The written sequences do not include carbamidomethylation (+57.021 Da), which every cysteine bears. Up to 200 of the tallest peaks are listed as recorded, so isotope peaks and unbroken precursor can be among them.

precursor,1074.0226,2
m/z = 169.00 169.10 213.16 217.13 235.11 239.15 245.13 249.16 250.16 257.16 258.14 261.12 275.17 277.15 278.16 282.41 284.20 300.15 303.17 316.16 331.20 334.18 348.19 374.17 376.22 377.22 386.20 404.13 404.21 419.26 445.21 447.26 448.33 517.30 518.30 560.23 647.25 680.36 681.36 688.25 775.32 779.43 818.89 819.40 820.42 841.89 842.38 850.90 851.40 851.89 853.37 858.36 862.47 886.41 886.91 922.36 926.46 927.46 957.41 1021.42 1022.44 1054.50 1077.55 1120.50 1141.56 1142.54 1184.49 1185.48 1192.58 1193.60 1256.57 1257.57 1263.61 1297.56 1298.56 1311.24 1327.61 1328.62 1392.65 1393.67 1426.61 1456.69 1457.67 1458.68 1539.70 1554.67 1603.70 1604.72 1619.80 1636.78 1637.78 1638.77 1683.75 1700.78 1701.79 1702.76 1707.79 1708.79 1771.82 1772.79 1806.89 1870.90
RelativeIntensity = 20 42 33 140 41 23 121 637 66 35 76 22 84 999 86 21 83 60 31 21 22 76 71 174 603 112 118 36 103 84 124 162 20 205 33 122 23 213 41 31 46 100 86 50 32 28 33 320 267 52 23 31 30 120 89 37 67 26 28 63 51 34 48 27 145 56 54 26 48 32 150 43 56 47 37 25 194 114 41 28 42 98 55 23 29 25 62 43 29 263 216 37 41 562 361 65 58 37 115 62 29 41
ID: YIVAPFEADSQM(ox)VYLEQK
Conf.: 0.99
Elemental formula: C98H147N21O31S
Calculated mass: 2146.0293 Da
Precursor mass error: +0.6 ppm
Share of listed intensity explained: 79%
Bond coverage: 12 of 17
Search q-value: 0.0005
From protein: Exodeoxyribonuclease 1 (EXO1, P39875)
Taxon: Saccharomyces cerevisiae
Labelled peaks: 169.10 is int(AP) | 213.16 is int(IV) | 217.13 is int(PF-CO) | 245.13 is int(PF) | 249.16 is a2 | 250.16 is a2 13C | 258.14 is y2-NH3 | 275.17 is y2 | 277.15 is b2 | 278.16 is b2 13C | 284.20 is int(IVA) | 316.16 is int(APF) | 374.17 is int(PFE) | 376.22 is b3 | 377.22 is b3 13C | 386.20 is y3-H2O | 404.21 is y3 | 419.26 is a4 | 445.21 is int(APFE) | 447.26 is b4 | 517.30 is y4 | 518.30 is y4 13C | 560.23 is int(PFEAD) | 680.36 is y5 | 681.36 is y5 13C | 779.43 is y6 | 818.89 is y14-CH4SO^2 | 819.40 is y14-CH4SO^2 13C | 820.42 is b7 | 841.89 is y14-H2O^2 | 842.38 is y14-NH3^2 | 850.90 is y14^2 | 851.40 is y14^2 13C | 851.89 is y14^2 13C2 | 862.47 is y7-CH4SO | 886.41 is y15^2 | 926.46 is y7 | 927.46 is y7 13C | 1141.56 is y9 | 1192.58 is y10-CH4SO | 1256.57 is y10 | 1257.57 is y10 13C | 1327.61 is y11 | 1328.62 is y11 13C | 1636.78 is y14-CH4SO | 1637.78 is y14-CH4SO 13C | 1683.75 is y14-NH3 | 1700.78 is y14 | 1701.79 is y14 13C | 1771.82 is y15 | 1806.89 is y16-CH4SO | 1870.90 is y16

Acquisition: Sample origin: Saccharomyces cerevisiae. The sample: strain: VBD2070; material: meiotic cells; genotype: ndt80 deletion, Exo1-TAP, inducible CDC5; treatment: CDC5 induction; time: 8 h 15 min in meiosis (1 h 15 min after CDC5 induction); medium: sporulation medium; extract: Exo1-TAP pull-down, excised gel band. Cleavage enzyme: trypsin. The spectra come from Q Exactive HF-X, and fragmentation was by HCD.